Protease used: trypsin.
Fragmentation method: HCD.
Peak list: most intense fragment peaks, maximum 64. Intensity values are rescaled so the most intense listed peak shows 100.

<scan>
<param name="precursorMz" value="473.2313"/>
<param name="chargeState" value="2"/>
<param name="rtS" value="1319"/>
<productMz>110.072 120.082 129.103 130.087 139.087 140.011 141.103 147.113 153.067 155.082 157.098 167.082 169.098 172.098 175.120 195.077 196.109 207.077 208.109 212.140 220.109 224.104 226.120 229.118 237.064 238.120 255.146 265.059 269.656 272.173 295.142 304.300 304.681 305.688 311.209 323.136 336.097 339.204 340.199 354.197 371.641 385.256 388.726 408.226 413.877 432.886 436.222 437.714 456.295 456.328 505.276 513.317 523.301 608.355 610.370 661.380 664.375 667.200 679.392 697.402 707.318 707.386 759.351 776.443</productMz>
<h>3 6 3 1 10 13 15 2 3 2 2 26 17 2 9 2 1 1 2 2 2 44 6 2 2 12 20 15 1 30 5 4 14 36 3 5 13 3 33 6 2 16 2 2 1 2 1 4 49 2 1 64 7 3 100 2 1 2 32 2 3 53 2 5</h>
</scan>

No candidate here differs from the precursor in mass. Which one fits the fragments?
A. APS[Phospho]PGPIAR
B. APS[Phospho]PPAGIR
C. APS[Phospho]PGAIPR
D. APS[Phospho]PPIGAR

APS[Phospho]PGAIPR, option C.

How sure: almost certain
Peak labels: 175.120: y1, 272.173: y2, 385.256: y3, 456.295: y4, 513.317: y5, 610.370: y6, 305.688: y6²⁺, 437.714: y8²⁺, 169.098: b2, 336.097: b3, 255.146: y2-NH3, 679.392: y7-H3PO4, 759.351: y7-H2O, 340.199: y7-H3PO4²⁺, 776.443: y8-H3PO4, 388.726: y8-H3PO4²⁺, 238.120: b3-H3PO4, 141.103: a2, 155.082: PG internal, 226.120: PGA internal, 237.064: PS[Phospho]-CO internal, 265.059: PS[Phospho] internal, 339.204: PGAI internal